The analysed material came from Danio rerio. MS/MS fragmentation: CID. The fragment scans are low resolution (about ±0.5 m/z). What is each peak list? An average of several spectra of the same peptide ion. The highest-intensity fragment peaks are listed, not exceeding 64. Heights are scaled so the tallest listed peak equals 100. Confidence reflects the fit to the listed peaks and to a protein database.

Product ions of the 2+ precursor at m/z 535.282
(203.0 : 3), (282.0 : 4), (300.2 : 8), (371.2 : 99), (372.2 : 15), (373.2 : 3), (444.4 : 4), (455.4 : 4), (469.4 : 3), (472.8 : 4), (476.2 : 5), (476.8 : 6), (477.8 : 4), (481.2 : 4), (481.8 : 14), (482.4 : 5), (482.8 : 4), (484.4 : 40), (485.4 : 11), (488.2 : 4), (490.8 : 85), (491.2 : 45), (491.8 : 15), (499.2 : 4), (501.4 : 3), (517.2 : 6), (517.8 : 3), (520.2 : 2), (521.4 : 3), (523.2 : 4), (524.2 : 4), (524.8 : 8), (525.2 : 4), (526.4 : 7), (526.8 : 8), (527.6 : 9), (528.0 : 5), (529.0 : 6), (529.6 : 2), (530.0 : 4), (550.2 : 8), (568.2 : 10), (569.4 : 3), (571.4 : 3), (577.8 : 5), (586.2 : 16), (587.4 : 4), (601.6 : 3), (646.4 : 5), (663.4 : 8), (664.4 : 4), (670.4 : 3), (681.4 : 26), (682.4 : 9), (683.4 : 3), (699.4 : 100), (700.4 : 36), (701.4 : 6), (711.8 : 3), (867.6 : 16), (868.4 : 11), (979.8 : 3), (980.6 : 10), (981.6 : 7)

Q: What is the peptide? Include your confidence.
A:
  FTYSSLPALA: confident, 99%

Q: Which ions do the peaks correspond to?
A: y4+ at 371.2, y4+ isotope at 372.2, b4-H2O+ at 481.2, y5+ at 484.4, y5+ isotope at 485.4, b4+ at 499.2, b5-H2O+ at 568.2, y6+ at 571.4, b5+ at 586.2, b6-H2O+ at 681.4, b6-H2O+ isotope at 682.4, b6+ at 699.4, b6+ isotope at 700.4, b8+ at 867.6, b8+ isotope at 868.4, b9+ at 980.6, b9+ isotope at 981.6

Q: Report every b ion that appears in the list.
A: b4, b5, b6, b8 and b9.

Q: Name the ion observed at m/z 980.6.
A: The signal at m/z 980.6 corresponds to b9+, namely the first 9 residues (FTYSSLPAL), charge 1+.

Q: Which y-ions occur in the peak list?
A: y4, y5 and y6.